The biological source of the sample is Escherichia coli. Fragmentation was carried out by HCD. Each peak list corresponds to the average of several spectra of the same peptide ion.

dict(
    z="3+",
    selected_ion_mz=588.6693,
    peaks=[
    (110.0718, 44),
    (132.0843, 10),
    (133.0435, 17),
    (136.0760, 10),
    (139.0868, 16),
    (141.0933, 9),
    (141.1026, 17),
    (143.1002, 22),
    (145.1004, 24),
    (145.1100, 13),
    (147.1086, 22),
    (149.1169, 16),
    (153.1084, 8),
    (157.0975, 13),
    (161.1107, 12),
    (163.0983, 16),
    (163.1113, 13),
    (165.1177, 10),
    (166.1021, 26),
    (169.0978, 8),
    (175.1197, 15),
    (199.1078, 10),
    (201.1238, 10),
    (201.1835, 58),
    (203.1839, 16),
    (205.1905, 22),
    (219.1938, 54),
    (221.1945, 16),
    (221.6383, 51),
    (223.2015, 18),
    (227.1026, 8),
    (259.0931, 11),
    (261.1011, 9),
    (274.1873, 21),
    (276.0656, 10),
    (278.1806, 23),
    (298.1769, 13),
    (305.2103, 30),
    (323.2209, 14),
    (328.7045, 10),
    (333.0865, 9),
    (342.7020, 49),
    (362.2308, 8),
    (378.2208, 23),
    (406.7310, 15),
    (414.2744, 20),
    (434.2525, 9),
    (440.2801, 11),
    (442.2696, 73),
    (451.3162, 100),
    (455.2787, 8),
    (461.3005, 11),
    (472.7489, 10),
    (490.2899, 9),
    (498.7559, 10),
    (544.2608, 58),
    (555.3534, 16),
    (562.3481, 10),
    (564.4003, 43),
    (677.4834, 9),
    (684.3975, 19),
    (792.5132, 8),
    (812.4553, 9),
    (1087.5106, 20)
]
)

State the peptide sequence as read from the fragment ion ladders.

The precursor ion at m/z 588.6693 carries charge 3+, so its neutral mass is 1762.986 Da.

With water plus a proton (19.018) as the starting point, the y ladder from the C-terminus reads:
y1 451.3162: +432.2984 = K(+304.21)
y2 564.4003: +113.0841 = L/I
y3 677.4834: +113.0831 = L/I
y4 792.5132: +115.0298 = D
End of the y ladder to MH+: 971.48 = a gap of unknown composition

Stepping through the b ions from the N-terminus, beginning from a proton (1.007):
b1 442.2696: +441.2623 = H with the terminal +304.21
b2 555.3534: +113.0838 = L/I
b3 684.3975: +129.0441 = E
b ion 812.4553: +128.0578 = maybe Q, or A + G; order not shown
b ion 1087.5106: +275.0553 = a gap of unknown composition
What remains between the final b ion and the whole peptide (MH+, less water)? 658.47 = a gap of unknown composition

Joining the ladders at b 812.4553 and y 792.5132: 160.03 = maybe C + G; order not shown

Putting the steps together: [+304.2054]-HLE<gap 128.0578><gap 160.03>DLLK[+304.2054]. This is not a full sequence. L = Leu or Ile.

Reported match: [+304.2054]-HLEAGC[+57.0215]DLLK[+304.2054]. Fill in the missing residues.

AG accounts for the 128.0578 gap (calc. 128.059).
C[+57.0215] accounts for the 160.03 gap (calc. 160.031).
The peptide's calculated mass is 1762.986 Da.

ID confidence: 0.99
Fragment assignments: Imm-H (110.0718), Imm-C(cam) (133.0435), b1(2+) (221.6383), y2-17(2+) (274.1873), int C[+57.0215]D (276.0656), b2(2+) (278.1806), tag ion (305.2103), int GC[+57.0215]D (333.0865), b3(2+) (342.7020), b4(2+) (378.2208), b5(2+) (406.7310), a1 (414.2744), b1 (442.2696), y1 (451.3162), b7(2+) (544.2608), b2 (555.3534), y2 (564.4003), y3 (677.4834), b3 (684.3975), y4 (792.5132), b5 (812.4553), b7 (1087.5106)